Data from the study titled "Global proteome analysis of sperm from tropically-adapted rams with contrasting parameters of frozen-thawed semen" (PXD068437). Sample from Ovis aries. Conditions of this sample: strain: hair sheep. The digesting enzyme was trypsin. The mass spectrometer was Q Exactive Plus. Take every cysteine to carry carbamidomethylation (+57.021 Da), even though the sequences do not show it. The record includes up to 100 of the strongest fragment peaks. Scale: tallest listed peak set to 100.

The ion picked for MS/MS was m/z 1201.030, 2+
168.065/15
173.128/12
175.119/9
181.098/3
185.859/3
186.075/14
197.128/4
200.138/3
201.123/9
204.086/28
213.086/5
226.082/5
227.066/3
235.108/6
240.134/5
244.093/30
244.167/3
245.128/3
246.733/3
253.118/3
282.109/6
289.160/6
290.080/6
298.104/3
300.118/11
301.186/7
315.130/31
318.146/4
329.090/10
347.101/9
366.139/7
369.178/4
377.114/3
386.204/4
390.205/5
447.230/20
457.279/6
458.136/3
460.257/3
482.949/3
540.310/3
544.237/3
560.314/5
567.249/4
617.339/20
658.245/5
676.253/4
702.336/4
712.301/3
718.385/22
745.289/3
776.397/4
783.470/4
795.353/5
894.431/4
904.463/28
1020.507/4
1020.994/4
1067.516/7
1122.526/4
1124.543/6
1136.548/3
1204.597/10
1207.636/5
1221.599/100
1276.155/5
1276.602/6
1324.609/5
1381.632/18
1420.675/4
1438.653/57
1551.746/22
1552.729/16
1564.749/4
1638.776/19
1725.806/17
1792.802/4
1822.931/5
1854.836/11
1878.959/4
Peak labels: 175.119 [y1 +R] | 289.160 [y2 +N] | 390.205 [y3 +T] | 447.230 [y4 +G] | 560.314 [y5 +L] | 617.339 [y6 +G] | 718.385 [y7 +T] | 904.463 [y8 +W] | 1067.516 [y9 +Y] | 1124.543 [y10 +G] | 1221.599 [y11 +P] | 1381.632 [y12 +C] | 1438.653 [y13 +G] | 1551.746 [y14 +L] | 1638.776 [y15 +S] | 1725.806 [y16 +S] | 1854.836 [y17 +E] | 201.123 [b2 +SL] | 676.253 [b6] | 369.178 [b4-H2O] | 658.245 [b6-H2O] | 745.289 [b7-H2O] | 173.128 [a2] | 290.080 [internal CE] | 318.146 [internal PGY] | 329.090 [internal EGC-H2O] | 347.101 [internal EGC] | 377.114 [internal CES] | 386.204 [internal LGTN]
Assignment: SLEGCESSLGCPGYWTGLGTNR
Reliability: almost certain, 99%
Mods: only the fixed ones
Chemical formula: C100H153N29O36S2
Theoretical neutral mass: 2400.0474 Da
Intensity explained: 57%